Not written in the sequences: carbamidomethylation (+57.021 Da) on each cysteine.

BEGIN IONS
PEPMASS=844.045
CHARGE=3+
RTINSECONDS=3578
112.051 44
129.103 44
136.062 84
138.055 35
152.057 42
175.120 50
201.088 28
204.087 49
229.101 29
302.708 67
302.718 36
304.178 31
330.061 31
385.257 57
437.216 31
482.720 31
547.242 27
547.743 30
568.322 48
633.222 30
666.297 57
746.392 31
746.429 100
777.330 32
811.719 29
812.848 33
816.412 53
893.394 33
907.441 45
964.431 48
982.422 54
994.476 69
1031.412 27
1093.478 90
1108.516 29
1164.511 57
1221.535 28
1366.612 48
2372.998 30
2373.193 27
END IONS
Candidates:
1. RFPSTGSCAEAGGGSNSLQNS[Phospho]PIR [99%]
Mods: phosphorylation on S21 | Chemical formula: C99H161N34O40PS | Share of listed intensity explained: 48% | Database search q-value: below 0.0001 | Source protein: FERM domain-containing protein 4A (FRMD4A, Q9P2Q2) | Measured neutral mass: 2529.113 Da
Ion assignments: 175.120 y1 | 201.088 int(AE) | 304.178 b2 | 385.257 y3 | 482.720 b9 2+ | 547.242 b10 2+ | 547.743 b10 2+ isotope | 568.322 y5-H3PO4 | 666.297 y5 | 777.330 y6-NH3 | 893.394 b8 | 907.441 y7 | 964.431 b9 | 994.476 y8 | 1093.478 b10 | 1108.516 y9 | 1164.511 b11 | 1221.535 b12 | 1366.612 y13

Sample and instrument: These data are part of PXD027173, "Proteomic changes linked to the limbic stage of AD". Source organism: Homo sapiens. Protein cleavage by trypsin. Instrument: Q Exactive HF; fragmentation: HCD.